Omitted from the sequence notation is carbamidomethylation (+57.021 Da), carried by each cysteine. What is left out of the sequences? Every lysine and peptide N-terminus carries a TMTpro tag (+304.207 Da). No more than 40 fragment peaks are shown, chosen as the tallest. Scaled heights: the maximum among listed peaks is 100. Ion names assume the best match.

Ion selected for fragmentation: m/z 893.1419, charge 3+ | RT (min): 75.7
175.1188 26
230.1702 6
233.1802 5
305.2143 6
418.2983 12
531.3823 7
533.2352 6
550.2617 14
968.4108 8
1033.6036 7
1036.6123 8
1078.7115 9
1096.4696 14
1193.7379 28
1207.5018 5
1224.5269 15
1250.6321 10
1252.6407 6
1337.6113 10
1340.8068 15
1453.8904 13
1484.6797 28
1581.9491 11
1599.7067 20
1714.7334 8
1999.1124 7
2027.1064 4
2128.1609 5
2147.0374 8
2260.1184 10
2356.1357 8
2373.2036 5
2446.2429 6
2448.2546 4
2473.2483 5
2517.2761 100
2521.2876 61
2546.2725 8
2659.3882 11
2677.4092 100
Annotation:
y1: 175.1188
tag ion: 305.2143
b1: 418.2983
b2: 531.3823
y4-NH3: 533.2352
y4: 550.2617
y8: 968.4108
b4: 1078.7115
y9: 1096.4696
b5: 1193.7379
y10-NH3: 1207.5018
y10: 1224.5269
y11: 1337.6113
b6: 1340.8068
b7: 1453.8904
y12: 1484.6797
b8: 1581.9491
y13: 1599.7067
y14: 1714.7334
a12: 1999.1124
b12: 2027.1064
b13: 2128.1609
y15: 2147.0374
y16: 2260.1184
prec: 2677.4092
Suggested sequence: LIKDDFLQQN[Ammonia-loss]GYTPYDR
Confidence in the match: possible
Alternatives: LIKDDFLQQ[Ammonia-loss]NGYTPYDR, unlikely

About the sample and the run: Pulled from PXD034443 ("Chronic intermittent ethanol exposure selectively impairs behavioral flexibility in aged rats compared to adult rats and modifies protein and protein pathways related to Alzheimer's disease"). Sample source (organism): Rattus norvegicus. Conditions of this sample: material: hippocampus; time: aged (70 weeks old at start); tmt mix: ethanol gavage and water gavage rats; fraction: 10. The protease used was trypsin. Instrument of acquisition: Q Exactive HF.